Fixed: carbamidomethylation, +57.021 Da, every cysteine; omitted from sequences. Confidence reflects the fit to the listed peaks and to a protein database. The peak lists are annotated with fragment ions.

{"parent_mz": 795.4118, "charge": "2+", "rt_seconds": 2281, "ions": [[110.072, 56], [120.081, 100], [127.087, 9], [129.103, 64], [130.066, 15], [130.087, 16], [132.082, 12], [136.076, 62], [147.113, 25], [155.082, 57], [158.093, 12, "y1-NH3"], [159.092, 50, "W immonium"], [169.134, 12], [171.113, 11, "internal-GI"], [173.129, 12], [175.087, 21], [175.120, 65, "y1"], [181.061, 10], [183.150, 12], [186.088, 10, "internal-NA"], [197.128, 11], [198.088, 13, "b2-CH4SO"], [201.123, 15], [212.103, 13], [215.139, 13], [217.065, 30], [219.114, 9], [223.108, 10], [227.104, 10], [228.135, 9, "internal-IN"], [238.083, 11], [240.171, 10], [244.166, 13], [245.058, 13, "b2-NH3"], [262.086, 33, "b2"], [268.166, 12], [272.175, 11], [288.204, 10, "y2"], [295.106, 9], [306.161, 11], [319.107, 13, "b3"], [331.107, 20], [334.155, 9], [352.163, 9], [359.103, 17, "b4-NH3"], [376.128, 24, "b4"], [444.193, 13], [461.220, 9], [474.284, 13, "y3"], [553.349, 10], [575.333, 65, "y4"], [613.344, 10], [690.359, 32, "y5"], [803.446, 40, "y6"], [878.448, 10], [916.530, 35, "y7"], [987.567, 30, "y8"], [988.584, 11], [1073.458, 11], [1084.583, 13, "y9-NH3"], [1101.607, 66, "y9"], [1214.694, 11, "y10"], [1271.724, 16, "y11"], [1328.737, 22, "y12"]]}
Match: M[Oxidation]NGGINALLDTWIR (99%)
Elemental formula: C69H112N20O21S
Error: +3.7 ppm
Precursor neutral mass: 1588.809 Da
Stretches of unproven order: M1-N2

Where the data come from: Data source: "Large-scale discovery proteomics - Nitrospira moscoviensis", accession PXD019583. Organism of origin: Nitrospira moscoviensis. The sample: strain: M-1; genome: NZ_CP011801.1; material: cells; medium: NOB mineral salts medium with nitrite; setting: membrane bioreactor, steady state; extract: membrane protein fraction (DDM solubilised). Proteins were proteolysed with trypsin. For these measurements the instrument was Q Exactive.